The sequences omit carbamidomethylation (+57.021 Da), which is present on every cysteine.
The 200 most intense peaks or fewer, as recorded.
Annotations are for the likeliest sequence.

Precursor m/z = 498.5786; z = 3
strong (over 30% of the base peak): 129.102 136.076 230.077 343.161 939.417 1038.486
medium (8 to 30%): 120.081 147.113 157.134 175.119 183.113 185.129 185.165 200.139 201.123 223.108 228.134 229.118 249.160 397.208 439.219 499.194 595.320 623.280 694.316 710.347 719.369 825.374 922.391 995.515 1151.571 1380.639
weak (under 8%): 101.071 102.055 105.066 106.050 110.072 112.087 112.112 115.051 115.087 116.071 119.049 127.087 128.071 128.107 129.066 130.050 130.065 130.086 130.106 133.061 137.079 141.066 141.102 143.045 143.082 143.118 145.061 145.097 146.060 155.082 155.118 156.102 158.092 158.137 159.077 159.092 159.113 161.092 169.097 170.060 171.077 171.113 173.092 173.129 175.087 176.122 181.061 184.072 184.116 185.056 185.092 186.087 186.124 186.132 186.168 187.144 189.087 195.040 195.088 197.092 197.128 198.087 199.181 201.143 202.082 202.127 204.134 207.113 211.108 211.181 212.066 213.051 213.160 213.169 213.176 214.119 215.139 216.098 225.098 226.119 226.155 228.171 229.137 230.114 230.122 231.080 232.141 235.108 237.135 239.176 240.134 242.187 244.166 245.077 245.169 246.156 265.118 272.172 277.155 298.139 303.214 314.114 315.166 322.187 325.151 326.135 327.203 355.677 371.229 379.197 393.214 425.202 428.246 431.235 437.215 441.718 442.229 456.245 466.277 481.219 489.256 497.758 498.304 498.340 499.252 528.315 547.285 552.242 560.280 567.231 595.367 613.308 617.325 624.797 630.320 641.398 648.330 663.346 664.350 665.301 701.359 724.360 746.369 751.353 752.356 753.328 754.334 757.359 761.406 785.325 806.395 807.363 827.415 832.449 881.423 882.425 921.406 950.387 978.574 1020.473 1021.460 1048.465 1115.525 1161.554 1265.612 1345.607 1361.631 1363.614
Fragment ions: 175.119: y1 | 303.214: y2 | 466.277: y3 | 595.320: y4 | 710.347: y5 | 355.677: y5²⁺ | 825.374: y6 | 939.417: y7 | 1038.486: y8 | 1151.571: y9 | 1265.612: y10 | 1380.639: y11 | 229.118: b2 | 343.161: b3 | 456.245: b4 | 158.092: y1-NH3 | 807.363: y6-H2O | 921.406: y7-H2O | 922.391: y7-NH3 | 1020.473: y8-H2O | 1021.460: y8-NH3 | 624.797: y10-NH3²⁺ | 1363.614: y11-NH3 | 211.108: b2-H2O | 325.151: b3-H2O | 326.135: b3-NH3 | 439.219: b4-NH3 | 201.123: a2 | 315.166: a3 | 185.165: LV-CO internal | 186.124: VN-CO internal | 200.139: NL-CO internal | 202.082: DN-CO internal | 213.160: LV internal | 214.119: VN internal | 228.134: NL internal | 230.077: DN internal | 245.077: DE internal | 327.203: NLV internal | 442.229: DNLV internal | 102.055: immonium E | 112.087: immonium R-NH3 | 136.076: immonium Y | 137.079: immonium Y iso1 | 176.122: y1 iso1 | 201.143: NL-CO internal iso1 | 202.127: a2 iso1 | 229.137: NL internal iso1 | 231.080: DN internal iso1
Likeliest peptide: IDNLVNDDEYKR - high, 99%
PTMs: none; Molecular formula: C63H100N18O24; Calculated mass: 1492.7158 Da; Precursor mass error: -1.2 ppm; Matched intensity: 54%; Observed mass: 1492.714 Da

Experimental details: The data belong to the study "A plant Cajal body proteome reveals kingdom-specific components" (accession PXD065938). Organism of origin: Nicotiana benthamiana. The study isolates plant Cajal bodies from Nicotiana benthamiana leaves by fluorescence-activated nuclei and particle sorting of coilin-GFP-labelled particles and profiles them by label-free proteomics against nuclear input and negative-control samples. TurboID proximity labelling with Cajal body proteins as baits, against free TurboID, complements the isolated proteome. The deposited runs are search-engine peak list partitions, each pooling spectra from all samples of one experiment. Cleavage enzyme: trypsin. These are deconvoluted peaks, so an ion of higher charge, the precursor included, can appear at its 1+ m/z.